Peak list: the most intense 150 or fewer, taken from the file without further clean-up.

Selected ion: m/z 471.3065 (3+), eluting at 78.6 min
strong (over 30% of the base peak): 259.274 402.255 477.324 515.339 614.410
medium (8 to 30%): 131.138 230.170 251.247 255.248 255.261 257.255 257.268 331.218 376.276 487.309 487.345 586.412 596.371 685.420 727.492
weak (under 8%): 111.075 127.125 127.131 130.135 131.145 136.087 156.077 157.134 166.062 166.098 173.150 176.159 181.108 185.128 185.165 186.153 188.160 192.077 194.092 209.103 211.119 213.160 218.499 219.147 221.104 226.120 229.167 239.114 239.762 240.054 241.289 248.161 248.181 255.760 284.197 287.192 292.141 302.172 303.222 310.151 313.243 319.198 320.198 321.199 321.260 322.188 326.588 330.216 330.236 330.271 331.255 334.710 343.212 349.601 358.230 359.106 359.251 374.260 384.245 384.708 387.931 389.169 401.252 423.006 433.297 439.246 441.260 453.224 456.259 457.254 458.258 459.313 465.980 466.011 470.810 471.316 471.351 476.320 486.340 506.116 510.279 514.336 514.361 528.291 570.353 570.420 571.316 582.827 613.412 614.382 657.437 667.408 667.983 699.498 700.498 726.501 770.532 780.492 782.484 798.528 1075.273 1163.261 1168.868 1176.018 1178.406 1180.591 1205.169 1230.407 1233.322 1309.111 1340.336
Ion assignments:
m/z 376.276: y1
m/z 477.324: y2
m/z 614.382: y3
m/z 685.420: y4
m/z 343.212: y4(2+)
m/z 331.218: b1
m/z 402.255: b2
m/z 515.339: b3
m/z 614.410: b4
m/z 727.492: b5
m/z 798.528: b6
m/z 359.251: y1-NH3
m/z 459.313: y2-H2O
m/z 596.371: y3-H2O
m/z 667.408: y4-H2O
m/z 780.492: y5-H2O
m/z 384.245: b2-H2O
m/z 303.222: a1
m/z 374.260: a2
m/z 487.345: a3
m/z 586.412: a4
m/z 699.498: a5
m/z 770.532: a6
m/z 157.134: internal AI-CO
m/z 181.108: internal AH-CO
m/z 185.128: internal AI
m/z 185.165: internal IV-CO
m/z 209.103: internal AH
m/z 211.119: internal HT-CO
m/z 213.160: internal IV
m/z 221.104: internal HT-H2O
m/z 239.114: internal HT
m/z 284.197: internal AIV
m/z 292.141: internal AHT-H2O
m/z 310.151: internal AHT
m/z 322.188: internal IAH
m/z 230.170: tag ion
m/z 127.125: reporter ion
m/z 127.131: reporter ion
m/z 130.135: reporter ion
m/z 131.138: reporter ion
m/z 131.145: reporter ion
m/z 700.498: a5 iso1
Best hit: [TMT6plex]-TAIVIAHTK[TMT6plex] - probable, 90%
Modified residues: a TMT 6/10/11-plex tag on the N-terminus and a TMT 6/10/11-plex tag on K9 | Chemical formula: C59[13C]8H116N14[15N]2O16 | Share of listed intensity explained: 72% | Backbone bonds with an ion: 8 of 8 | Residues whose order the peaks leave open: none

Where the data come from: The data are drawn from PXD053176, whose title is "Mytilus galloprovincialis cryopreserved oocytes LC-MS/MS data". The sample derives from Mytilus galloprovincialis. The sample: material: oocytes; multiplexed conditions: seawater control, DMSO 1.5 M, ethylene glycol 1.5 M, each cryoprotectant with flash freezing or monitored slow freezing; fraction: 7. enzyme=trypsin. Instrument: LTQ Orbitrap Elite.